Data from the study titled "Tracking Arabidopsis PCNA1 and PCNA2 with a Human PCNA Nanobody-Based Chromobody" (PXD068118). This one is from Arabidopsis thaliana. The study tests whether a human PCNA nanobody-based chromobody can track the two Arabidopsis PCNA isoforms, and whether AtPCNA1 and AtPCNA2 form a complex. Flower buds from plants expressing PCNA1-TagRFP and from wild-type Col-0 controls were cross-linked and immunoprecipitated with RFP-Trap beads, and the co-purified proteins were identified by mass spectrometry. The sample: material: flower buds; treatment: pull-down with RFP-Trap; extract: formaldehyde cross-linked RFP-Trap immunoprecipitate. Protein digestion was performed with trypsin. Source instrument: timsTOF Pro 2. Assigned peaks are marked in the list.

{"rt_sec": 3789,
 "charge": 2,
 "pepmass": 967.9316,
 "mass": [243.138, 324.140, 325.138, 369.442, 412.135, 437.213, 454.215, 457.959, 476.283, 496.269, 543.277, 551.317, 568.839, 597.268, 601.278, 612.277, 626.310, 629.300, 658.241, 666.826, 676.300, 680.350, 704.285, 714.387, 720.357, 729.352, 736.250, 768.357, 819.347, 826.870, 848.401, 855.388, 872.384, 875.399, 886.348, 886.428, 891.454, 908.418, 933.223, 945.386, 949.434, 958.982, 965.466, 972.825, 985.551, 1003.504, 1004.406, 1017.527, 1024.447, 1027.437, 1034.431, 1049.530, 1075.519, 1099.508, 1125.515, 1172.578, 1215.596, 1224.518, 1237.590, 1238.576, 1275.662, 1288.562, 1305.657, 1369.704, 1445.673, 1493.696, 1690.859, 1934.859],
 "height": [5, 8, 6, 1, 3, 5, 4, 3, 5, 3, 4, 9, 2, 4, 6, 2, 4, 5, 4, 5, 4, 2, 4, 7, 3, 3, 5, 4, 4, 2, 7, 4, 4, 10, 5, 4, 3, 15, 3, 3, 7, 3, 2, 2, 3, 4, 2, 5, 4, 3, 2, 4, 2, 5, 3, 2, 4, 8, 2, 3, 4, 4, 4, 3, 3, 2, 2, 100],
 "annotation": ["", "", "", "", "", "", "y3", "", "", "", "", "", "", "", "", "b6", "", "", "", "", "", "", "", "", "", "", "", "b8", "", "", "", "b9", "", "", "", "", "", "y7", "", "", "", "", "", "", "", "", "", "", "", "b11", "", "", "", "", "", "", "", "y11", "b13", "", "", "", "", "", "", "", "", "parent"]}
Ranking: {"WPGAEAVGSGDPLEDFC[Carbamidomethyl]K": 0.90}
Modifications: carbamidomethylation on C17 | Formula: C85H123N21O29S | Calculated monoisotopic mass: 1933.8516 Da | Precursor error: -1.5 ppm | Intensity explained: 38% | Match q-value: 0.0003 | Order not shown by the fragments: W1-A6, G10-D11, P12-L13, E14-D15, F16-K18